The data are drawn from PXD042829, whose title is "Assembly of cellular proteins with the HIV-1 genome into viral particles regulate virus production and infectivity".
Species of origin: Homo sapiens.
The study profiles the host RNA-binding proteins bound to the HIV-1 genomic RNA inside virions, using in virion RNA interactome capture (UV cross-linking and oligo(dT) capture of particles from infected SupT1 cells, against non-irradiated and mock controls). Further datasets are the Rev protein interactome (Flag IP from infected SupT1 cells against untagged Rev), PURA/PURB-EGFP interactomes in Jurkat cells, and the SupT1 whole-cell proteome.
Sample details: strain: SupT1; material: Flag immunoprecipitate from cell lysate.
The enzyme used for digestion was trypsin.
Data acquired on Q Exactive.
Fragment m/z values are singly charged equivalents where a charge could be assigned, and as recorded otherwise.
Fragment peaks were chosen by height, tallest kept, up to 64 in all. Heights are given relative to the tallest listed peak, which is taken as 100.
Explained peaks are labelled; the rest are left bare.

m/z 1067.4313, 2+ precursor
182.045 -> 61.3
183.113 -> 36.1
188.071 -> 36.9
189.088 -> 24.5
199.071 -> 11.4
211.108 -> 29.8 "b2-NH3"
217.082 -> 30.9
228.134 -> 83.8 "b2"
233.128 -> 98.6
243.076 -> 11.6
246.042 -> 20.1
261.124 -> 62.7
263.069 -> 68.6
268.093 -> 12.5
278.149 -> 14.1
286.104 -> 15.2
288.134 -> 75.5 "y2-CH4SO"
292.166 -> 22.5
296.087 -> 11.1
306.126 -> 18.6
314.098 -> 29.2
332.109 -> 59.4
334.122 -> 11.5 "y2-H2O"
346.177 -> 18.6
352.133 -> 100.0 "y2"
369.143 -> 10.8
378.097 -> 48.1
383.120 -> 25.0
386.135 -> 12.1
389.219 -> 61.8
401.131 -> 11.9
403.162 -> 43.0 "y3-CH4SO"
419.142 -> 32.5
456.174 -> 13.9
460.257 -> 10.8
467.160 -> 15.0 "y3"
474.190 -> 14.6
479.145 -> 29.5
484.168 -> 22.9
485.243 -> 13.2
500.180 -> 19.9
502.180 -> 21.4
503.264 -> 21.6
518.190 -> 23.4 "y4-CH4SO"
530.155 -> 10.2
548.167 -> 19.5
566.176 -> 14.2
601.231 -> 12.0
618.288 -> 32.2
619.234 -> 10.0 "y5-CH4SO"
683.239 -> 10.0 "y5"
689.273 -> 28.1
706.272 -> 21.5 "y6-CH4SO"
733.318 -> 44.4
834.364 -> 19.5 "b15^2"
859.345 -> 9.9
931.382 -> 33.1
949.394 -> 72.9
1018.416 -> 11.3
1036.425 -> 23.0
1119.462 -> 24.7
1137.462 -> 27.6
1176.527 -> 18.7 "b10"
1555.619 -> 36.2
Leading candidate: LNPYKNDDTDSTSTDDM(ox)W, 90%
Modifications: oxidation on M17 | Calculated monoisotopic mass: 2132.8481 Da | Intensity explained: 24% | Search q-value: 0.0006 | Measured neutral mass: 2132.848 Da